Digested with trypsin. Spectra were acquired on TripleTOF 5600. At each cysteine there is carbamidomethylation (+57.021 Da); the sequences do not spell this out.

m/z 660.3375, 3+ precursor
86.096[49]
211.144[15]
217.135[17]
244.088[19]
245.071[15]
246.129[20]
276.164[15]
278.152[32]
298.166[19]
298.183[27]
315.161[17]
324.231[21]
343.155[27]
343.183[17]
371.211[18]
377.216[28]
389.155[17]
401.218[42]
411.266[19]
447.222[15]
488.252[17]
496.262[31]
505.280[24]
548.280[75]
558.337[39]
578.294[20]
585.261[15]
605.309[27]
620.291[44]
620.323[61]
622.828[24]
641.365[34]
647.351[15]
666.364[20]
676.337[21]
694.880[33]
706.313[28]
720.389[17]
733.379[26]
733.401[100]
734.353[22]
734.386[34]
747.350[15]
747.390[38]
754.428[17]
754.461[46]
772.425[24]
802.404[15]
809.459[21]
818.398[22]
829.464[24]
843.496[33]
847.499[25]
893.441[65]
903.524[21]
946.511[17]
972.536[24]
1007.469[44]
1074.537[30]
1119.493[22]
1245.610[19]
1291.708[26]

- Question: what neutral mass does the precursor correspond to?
  The m/z less the proton mass (1.00728), all multiplied by 3, is 1977.991 Da.

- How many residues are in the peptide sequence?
  It contains 17 residues.

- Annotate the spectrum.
  278.15 -> y2; 377.22 -> y3; 505.28 -> y4; 733.40 -> y6; 447.22 -> y7^2; 1007.47 -> y8; 411.27 -> b4; 558.34 -> b5; 843.50 -> b8; 972.54 -> b9; 488.25 -> y4-NH3; 1119.49 -> y9-NH3; 641.37 -> b6-H2O; 754.46 -> b7-H2O; 324.23 -> internal-PLL; 86.10 -> L/I immonium

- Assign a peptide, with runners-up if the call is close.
  SPLLFTLAENCIDQVMK - firm, 99%